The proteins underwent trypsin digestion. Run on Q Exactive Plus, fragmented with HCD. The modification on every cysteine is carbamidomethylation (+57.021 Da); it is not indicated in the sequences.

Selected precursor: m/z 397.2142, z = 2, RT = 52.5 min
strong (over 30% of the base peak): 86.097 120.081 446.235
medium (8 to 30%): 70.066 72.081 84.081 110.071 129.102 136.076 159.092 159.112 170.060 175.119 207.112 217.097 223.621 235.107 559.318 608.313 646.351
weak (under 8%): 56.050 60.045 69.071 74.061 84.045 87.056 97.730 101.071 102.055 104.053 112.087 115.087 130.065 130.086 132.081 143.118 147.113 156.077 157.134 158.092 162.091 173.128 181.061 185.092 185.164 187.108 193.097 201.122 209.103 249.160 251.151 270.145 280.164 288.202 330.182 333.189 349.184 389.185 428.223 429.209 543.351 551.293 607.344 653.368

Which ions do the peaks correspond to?
175.119: y(1) +R | 349.184: y(3) +SS | 446.235: y(4) +P | 223.621: y(4)²⁺ | 559.318: y(5) +L | 280.164: y(5)²⁺ | 646.351: y(6) +S | 235.107: b(2) +FS | 158.092: y(1)-NH3 | 428.223: y(4)-H2O | 429.209: y(4)-NH3 | 217.097: b(2)-H2O | 330.182: b(3)-H2O | 207.112: a(2) | 173.128: internal SL-CO | 185.092: internal PS | 201.122: internal SL | 60.045: imm. S | 70.066: imm. P | 86.097: imm. L/I | 112.087: imm. R-NH3 | 120.081: imm. F

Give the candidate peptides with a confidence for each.
  FSLPSSR [95%]

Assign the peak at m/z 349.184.
What appears at m/z 349.184 is y(3), namely the last 3 residues (SSR), charge 1+.

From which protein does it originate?
Plexin-C1 (Plxnc1, Q9QZC2), residues 723 to 729.

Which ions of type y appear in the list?
y1, y3, y4, y5 and y6.